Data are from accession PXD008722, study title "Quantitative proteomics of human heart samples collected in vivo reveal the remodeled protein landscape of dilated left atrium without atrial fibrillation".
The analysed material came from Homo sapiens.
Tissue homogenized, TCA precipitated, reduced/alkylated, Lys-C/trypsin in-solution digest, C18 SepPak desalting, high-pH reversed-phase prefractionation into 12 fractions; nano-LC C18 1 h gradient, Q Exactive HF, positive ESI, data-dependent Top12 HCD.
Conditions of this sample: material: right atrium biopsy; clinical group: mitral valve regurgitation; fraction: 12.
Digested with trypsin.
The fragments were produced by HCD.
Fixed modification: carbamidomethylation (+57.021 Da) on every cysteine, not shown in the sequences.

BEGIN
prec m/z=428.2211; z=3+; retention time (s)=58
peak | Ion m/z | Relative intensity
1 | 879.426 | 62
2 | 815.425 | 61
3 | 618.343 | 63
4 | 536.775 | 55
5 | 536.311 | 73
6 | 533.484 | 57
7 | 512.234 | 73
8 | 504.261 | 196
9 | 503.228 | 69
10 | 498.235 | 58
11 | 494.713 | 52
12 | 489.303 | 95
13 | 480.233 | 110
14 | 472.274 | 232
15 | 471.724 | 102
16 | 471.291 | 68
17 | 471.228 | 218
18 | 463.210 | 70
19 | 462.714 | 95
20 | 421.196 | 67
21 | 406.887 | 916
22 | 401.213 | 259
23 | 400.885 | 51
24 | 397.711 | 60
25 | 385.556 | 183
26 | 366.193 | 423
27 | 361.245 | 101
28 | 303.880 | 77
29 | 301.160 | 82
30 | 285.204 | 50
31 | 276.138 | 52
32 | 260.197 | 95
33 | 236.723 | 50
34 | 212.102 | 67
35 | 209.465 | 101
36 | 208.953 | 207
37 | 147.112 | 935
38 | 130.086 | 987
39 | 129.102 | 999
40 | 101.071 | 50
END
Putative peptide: M[+15.9949]KKNM[+15.9949]EQTIK
Certainty: very strong
Close rivals: none in contention
Modified residues: oxidation on M1 and oxidation on M5
Calculated monoisotopic mass: 1281.6421 Da
Intensity explained: 67%
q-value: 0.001
Precursor neutral mass: 1281.641 Da
Identified fragments: 101.071: imm Q, 129.102: y1-H2O, 130.086: y1-NH3, 147.112: y1, 260.197: y2, 276.138: b2, 301.160: y5-NH3²⁺, 361.245: y3, 406.887: p-CH4SO³⁺, 471.291: y4-H2O, 472.274: y4-NH3, 489.303: y4, 503.228: b8-H2O²⁺, 504.261: y8²⁺, 512.234: b8²⁺, 618.343: y5, 815.425: y7-CH4SO, 879.426: y7